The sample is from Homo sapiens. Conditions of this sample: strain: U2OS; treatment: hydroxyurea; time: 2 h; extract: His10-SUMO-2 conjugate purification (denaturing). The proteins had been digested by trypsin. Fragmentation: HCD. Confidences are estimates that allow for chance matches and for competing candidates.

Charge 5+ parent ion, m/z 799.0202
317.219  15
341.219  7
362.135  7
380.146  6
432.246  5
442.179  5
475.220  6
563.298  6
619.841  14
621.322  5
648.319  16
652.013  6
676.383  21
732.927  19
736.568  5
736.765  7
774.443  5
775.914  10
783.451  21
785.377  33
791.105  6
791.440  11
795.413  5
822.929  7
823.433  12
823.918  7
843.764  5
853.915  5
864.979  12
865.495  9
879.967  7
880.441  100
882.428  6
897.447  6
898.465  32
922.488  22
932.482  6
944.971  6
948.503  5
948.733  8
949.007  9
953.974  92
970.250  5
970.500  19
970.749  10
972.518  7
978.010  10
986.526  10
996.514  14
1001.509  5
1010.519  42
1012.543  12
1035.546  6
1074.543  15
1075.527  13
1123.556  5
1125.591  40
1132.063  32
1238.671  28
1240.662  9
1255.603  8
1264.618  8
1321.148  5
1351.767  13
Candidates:
  LSEFGIRNGSRLQADDFLQDYTLLINILHSEDLGK | probable, 90%
Theoretical neutral mass: 3990.0487 Da
Matched intensity: 74%
Bonds covered: 16 of 34
Organism: Homo sapiens
Order not shown by the fragments: L1-D15, N26-I27, S30-E31, L33-K35
What each peak is:
- 317.22: y3
- 341.22: int. LIN
- 362.14: int. DYT-H2O
- 380.15: int. DYT
- 432.25: y4
- 563.30: y10(2+)
- 619.84: y11(2+)
- 648.32: y6
- 676.38: y12(2+)
- 732.93: y13(2+)
- 774.44: y14-H2O(2+)
- 783.45: y14(2+)
- 785.38: y7
- 795.41: precursor-H2O(5+)
- 822.93: b15(2+)
- 823.43: b15(2+) 13C
- 864.98: y15(2+)
- 880.44: b16(2+)
- 898.47: y8
- 922.49: y16(2+)
- 944.97: b17-H2O(2+)
- 953.97: b17(2+)
- 978.01: y17-NH3(2+)
- 986.53: y17(2+)
- 1001.51: b18-H2O(2+)
- 1010.52: b18(2+)
- 1074.54: b19(2+)
- 1123.56: b20-NH3(2+)
- 1125.59: y10
- 1132.06: b20(2+)
- 1238.67: y11
- 1255.60: b22-NH3(2+)
- 1351.77: y12